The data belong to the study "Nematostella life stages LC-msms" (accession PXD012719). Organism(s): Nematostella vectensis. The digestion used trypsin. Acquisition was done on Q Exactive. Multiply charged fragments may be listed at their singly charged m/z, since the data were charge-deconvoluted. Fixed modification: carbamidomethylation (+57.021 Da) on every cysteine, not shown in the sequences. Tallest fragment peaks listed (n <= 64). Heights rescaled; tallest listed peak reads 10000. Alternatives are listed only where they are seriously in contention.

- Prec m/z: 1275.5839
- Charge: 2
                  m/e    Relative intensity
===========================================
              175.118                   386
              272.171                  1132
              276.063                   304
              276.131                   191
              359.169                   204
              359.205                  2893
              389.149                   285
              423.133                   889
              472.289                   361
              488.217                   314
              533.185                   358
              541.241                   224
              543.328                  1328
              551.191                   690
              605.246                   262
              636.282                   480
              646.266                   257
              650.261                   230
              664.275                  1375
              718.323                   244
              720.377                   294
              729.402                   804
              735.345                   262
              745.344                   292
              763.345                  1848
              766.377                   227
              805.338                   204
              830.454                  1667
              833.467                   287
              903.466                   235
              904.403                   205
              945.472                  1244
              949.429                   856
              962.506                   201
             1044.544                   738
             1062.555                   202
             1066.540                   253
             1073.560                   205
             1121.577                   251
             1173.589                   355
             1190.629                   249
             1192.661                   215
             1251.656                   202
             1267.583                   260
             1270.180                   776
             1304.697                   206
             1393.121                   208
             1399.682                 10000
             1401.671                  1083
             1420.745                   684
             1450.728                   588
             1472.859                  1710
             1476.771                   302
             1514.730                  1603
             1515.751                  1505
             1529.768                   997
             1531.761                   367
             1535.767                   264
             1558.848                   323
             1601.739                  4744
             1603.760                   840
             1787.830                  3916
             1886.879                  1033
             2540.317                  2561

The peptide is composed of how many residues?
Residues: 22.

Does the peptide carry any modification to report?
Modifications to report: none.

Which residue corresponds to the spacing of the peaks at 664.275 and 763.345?
The interval measures 99.070 and matches valine (V), residue mass 99.068.

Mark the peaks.
y1 +R: 175.118
y2 +P: 272.171
y3 +S: 359.205
y4 +I: 472.289
y5 +A: 543.328
y6 +W: 729.402
y7 +T: 830.454
y8 +D: 945.472
y9 +V: 1044.544
y10 +E: 1173.589
y12 +PE: 1399.682
y13 +D: 1514.730
y14 +S: 1601.739
y15 +W: 1787.830
y16 +V: 1886.879
b3 +GAF: 276.131
b5 +CD: 551.191
b6 +L: 664.275
b7 +V: 763.345
b8 +W: 949.429
b5-H2O: 533.185
b6-H2O: 646.266
b7-H2O: 745.344
a6: 636.282
a7: 735.345
int CD: 276.063
int TWA: 359.169
int CDL: 389.149
int FCD: 423.133
int CDLV: 488.217

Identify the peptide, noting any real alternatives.
GAFCDLVWSDPEEVDTWAISPR
Estimated confidence: 0.99

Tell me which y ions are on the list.
y1, y2, y3, y4, y5, y6, y7, y8, y9, y10, y12, y13, y14, y15 and y16.